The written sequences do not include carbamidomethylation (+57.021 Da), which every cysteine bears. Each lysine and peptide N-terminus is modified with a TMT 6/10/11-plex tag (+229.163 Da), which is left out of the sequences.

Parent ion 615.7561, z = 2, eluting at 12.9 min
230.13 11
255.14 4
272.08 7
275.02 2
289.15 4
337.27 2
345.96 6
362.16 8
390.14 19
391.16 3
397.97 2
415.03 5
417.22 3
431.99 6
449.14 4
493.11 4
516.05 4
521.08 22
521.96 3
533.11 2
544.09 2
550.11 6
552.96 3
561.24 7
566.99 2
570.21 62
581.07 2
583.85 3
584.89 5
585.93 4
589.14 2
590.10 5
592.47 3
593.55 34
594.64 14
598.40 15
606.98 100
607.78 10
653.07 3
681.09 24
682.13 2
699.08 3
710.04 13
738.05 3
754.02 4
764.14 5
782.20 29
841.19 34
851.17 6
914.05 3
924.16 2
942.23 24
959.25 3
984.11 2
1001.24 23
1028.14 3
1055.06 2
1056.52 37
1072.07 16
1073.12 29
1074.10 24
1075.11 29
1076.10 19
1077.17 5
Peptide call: CMCTCNR
Reliability: firm, 99%
PTMs: only the fixed ones; Elemental formula: C42[13C]4H80N15[15N]O15S4; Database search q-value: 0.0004; Order not fixed by the main ion series: N6-R7
Fragment ions: prec-H2O++ = 606.98 | y6 = 841.19 | b4 = 782.20 | b5 = 942.23 | b3 = 681.09 | b2 = 521.08 | b1 = 390.14 | y5 = 710.04 | a1 = 362.16 | y2-NH3 = 272.08 | y4 = 550.11 | y3-NH3 = 431.99 | b4-H2O = 764.14 | a2 = 493.11 | y2 = 289.15 | y3 = 449.14 | b2 isotope = 521.96 | a3 = 653.07 | b1 isotope = 391.16 | y4-NH3 = 533.11 | b5-H2O = 924.16 | b3 isotope = 682.13

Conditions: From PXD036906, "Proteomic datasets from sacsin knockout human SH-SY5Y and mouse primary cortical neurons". Organism of origin: Mus musculus. The proteins were cleaved with trypsin. Tandem mass spectra were obtained by CID. Fragments were measured at unit resolution, so match them within 0.5 m/z.